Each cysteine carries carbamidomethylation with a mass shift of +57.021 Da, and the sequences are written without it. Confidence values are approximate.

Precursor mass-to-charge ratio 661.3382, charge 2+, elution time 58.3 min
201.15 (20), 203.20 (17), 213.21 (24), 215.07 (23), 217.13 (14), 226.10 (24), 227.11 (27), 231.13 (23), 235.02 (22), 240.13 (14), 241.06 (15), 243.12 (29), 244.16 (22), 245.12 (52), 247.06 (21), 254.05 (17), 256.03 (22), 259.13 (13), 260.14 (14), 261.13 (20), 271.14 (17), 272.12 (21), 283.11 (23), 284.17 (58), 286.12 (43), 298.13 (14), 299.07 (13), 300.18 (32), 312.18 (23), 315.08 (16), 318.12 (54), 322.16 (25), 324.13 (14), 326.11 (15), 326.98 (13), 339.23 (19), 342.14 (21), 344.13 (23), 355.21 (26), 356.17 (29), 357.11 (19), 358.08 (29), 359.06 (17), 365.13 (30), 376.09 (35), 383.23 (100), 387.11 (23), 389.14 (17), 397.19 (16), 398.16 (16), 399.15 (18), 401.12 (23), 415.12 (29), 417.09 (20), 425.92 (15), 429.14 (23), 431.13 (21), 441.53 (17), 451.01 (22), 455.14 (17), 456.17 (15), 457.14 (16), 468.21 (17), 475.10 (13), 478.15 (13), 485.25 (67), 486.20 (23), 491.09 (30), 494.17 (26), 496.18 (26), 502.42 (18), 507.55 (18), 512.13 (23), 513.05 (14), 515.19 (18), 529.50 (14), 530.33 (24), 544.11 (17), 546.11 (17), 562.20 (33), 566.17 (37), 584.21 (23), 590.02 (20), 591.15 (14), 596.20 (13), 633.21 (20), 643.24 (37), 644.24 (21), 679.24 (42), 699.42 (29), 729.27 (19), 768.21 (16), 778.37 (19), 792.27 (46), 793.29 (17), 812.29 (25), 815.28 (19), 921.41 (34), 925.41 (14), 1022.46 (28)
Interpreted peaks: 322.16 (y2 +FR); 566.17 (y4 +DE); 679.24 (y5 +L); 792.27 (y6 +L); 921.41 (y7 +E); 1022.46 (y8 +T); 300.18 (b3 +EGL); 401.12 (b4 +T); 643.24 (b6 +EL); 512.13 (b5-H2O); 272.12 (a3); 793.29 (y6+i)
Best candidate: EGLTELLDEFR, very high
PTMs: none
Formula: C58H92N14O21
Monoisotopic mass: 1320.6561 Da
Precursor error: +4.3 ppm
Matched intensity: 15%
Cleavages seen: 6 of 10
Protein: Sensor histidine kinase LiaS (liaS, O32198)
Species: Bacillus subtilis
Order taken from the database: E1-L3, D8-E9, F10-R11

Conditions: The origin of the sample is Bacillus subtilis subsp. subtilis NCIB 3610 = ATCC 6051 = DSM 10. The sample: strain: NCIB 3610; material: pellicle biofilm cells; time: 28 h. The proteins underwent trypsin digestion. Precursor fragmentation: HCD. The fragment scans are low resolution (about ±0.5 m/z).